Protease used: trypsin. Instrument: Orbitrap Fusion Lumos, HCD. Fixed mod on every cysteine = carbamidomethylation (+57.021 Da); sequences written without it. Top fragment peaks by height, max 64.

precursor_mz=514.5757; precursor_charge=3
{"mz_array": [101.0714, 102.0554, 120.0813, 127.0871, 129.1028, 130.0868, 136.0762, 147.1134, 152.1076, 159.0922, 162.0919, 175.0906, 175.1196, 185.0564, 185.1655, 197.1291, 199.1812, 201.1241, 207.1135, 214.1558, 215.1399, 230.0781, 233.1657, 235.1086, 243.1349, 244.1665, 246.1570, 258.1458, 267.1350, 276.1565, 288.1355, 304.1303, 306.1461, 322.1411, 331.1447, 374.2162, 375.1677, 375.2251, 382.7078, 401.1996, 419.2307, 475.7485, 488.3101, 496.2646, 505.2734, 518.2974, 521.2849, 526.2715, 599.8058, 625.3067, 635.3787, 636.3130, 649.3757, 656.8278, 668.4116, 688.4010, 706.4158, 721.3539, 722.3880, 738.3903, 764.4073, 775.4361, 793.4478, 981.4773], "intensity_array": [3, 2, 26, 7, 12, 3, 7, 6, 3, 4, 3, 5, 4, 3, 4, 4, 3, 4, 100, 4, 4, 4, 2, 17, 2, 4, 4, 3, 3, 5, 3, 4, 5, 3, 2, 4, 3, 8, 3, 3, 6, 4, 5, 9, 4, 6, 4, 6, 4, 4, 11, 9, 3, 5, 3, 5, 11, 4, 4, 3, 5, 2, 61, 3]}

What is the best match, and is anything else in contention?
DNNFTWKDFQAR, probability 99%

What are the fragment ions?
* 101.0714 = imm(Q)
* 120.0813 = imm(F)
* 159.0922 = imm(W)
* 175.1196 = y1
* 230.0781 = b2
* 246.1570 = y2
* 374.2162 = y3
* 382.7078 = y6++
* 475.7485 = y7++
* 521.2849 = y4
* 526.2715 = y8++
* 599.8058 = y9++
* 636.3130 = y5
* 656.8278 = y10++
* 764.4073 = y6
Further peaks fit a co-eluting peptide: AMQIINELEPHSR, charge 3, m/z 513.26; its peaks: b3 331.1447, y4 496.2646, y5 625.3067, y6 738.3903, y8 981.4773